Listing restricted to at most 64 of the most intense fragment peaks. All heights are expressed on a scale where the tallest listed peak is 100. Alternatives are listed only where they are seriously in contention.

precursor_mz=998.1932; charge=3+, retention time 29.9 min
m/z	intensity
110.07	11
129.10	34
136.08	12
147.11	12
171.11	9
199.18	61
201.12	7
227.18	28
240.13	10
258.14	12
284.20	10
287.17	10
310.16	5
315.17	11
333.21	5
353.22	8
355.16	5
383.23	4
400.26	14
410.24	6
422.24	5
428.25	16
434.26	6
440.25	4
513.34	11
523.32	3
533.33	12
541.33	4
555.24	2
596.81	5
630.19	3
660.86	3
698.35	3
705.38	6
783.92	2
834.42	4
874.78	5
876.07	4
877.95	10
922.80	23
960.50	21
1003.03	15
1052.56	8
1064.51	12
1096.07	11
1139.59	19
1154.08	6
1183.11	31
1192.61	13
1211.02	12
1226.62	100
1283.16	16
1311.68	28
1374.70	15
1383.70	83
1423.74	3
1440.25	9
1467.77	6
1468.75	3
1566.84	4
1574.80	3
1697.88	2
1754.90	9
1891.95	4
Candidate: ILGSGISSSSVLHGMVFKKETEGDVTSVK
ID confidence: firm, 99%
Modifications: none
Chemical formula: C130H218N34O44S
Theoretical neutral mass: 2991.5587 Da
Intensity explained: 90%
Bonds covered: 25 of 28
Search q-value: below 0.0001
Residues the ladder does not order: E20-T21, G23-D24, S27-V28
Matched peaks:
110.07	11	immonium H
129.10	34	y1-H2O
136.08	12	?
147.11	12	y1
171.11	9	LG internal
199.18	61	a2
201.12	7	IS internal
227.18	28	b2
240.13	10	KE-H2O internal
258.14	12	KE internal
284.20	10	b3
287.17	10	?
310.16	5	?
315.17	11	LGSG internal
333.21	5	y3
353.22	8	b4-H2O
355.16	5	?
383.23	4	?
400.26	14	a5
410.24	6	b5-H2O
422.24	5	?
428.25	16	b5
434.26	6	y4
440.25	4	?
513.34	11	a6
523.32	3	b6-H2O
533.33	12	y5
541.33	4	b6
555.24	2	?
596.81	5	y11^2+
630.19	3	?
660.86	3	y12^2+
698.35	3	?
705.38	6	y7
783.92	2	y14^2+
834.42	4	y8
874.78	5	?
876.07	4	?
877.95	10	y16^2+
922.80	23	y27^3+
960.50	21	y28^3+
1003.03	15	y18^2+
1052.56	8	y19^2+
1064.51	12	y10
1096.07	11	y20^2+
1139.59	19	y21^2+
1154.08	6	?
1183.11	31	y22^2+
1192.61	13	y11
1211.02	12	?
1226.62	100	y23^2+
1283.16	16	y24^2+
1311.68	28	y25^2+
1374.70	15	y27-H2O^2+
1383.70	83	y27^2+
1423.74	3	b28^2+
1440.25	9	y28^2+
1467.77	6	y13
1468.75	3	?
1566.84	4	y14
1574.80	3	?
1697.88	2	y15
1754.90	9	y16
1891.95	4	y17

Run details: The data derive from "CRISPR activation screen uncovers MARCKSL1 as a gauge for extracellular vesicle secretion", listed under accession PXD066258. The sample analysed here came from Homo sapiens. Digestion enzyme: trypsin. Fragmentation technique: HCD.